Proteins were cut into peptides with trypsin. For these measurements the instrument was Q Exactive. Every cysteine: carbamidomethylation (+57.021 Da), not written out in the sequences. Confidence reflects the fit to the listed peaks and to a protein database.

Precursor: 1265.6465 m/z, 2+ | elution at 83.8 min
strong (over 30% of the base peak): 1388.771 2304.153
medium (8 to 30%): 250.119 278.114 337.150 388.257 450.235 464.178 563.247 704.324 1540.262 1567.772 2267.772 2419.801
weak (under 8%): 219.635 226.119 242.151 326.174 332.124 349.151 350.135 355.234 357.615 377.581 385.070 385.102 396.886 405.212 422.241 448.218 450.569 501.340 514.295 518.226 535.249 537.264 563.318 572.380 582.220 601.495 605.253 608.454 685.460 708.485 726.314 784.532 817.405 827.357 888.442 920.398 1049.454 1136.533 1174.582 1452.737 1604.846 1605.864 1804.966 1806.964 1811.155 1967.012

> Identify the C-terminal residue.
The residue is lysine (K).

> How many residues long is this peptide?
Peptide length = 23 residues.

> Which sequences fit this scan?
NYADVYTVTDPSDYAAVLAILQK
Certainty: 99%

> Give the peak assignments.
388.257 [y3], 501.340 [y4], 572.380 [y5], 685.460 [y6], 784.532 [y7], 1388.771 [y13], 1604.846 [y15], 1804.966 [y17], 278.114 [b2], 349.151 [b3], 464.178 [b4], 563.247 [b5], 726.314 [b6], 827.357 [b7], 332.124 [b3-NH3], 250.119 [a2], 535.249 [a5], 242.151 [int(AAV)], 350.135 [int(YAD)], 355.234 [int(ILQ)], 405.212 [int(YAAV)], 605.253 [int(PSDYAA)]

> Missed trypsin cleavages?
No missed cleavages.